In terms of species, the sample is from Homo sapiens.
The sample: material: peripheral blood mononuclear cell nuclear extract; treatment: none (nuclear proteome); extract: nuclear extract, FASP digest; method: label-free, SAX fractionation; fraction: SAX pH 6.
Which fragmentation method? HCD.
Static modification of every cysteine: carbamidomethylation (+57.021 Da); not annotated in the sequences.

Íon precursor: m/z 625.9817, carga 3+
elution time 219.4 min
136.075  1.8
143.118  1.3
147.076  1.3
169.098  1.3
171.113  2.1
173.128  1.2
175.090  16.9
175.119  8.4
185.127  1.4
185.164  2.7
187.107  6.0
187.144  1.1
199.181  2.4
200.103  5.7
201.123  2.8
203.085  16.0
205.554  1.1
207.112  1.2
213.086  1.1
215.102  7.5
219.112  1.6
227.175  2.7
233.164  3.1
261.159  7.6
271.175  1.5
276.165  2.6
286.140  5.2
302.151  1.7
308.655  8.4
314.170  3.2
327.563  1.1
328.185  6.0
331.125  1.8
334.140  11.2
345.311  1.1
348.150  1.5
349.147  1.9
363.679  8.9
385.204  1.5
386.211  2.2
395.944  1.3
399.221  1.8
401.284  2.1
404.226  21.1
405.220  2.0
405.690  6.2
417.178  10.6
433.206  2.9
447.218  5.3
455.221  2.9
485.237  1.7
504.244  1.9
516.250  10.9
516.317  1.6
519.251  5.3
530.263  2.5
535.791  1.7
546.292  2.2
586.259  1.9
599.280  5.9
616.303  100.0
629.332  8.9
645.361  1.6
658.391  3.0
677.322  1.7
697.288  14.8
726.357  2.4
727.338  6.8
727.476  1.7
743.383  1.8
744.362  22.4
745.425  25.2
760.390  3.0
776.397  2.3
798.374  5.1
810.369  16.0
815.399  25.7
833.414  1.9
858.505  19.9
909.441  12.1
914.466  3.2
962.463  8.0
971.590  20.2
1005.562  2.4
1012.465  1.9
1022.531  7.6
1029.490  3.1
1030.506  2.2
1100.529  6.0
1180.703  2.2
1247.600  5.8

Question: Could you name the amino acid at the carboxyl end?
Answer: Arginine, symbol R.

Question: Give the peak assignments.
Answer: y1 +R at 175.119; y2 +T at 276.165; y3 +Q at 404.226; y4 +D at 519.251; y5 +P at 616.303; y5^2 at 308.655; y6 +Q at 744.362; y7 +A at 815.399; y8 +V at 914.466; y9 +D at 1029.490; y10 +A at 1100.529; y11 +F at 1247.600; b2 +AM at 203.085; b3 +V at 302.151; b4 +D at 417.178; b5 +V at 516.250; b6 +I at 629.332; b7 +F at 776.397; b9 +AD at 962.463; y3-H2O at 386.211; y5-NH3 at 599.280; y6-H2O at 726.357; y6-NH3 at 727.338; y6-H2O^2 at 363.679; y7-NH3 at 798.374; y9-NH3 at 1012.465; a2 at 175.090; internal-VA-CO at 143.118; internal-VA at 171.113; internal-VD-CO at 187.107; internal-AQ at 200.103; internal-PD at 213.086; internal-VD at 215.102; internal-FA at 219.112; internal-IF-CO at 233.164; internal-IF at 261.159; internal-ADV at 286.140; internal-VDV at 314.170; internal-DVI at 328.185; internal-FAD at 334.140; internal-FADV at 433.206

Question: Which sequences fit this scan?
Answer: AMVDVIFADVAQPDQTR 99%

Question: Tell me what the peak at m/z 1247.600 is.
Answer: The peak at m/z 1247.600 is the ion y11, which here means the last 11 residues (FADVAQPDQTR), charge 1+.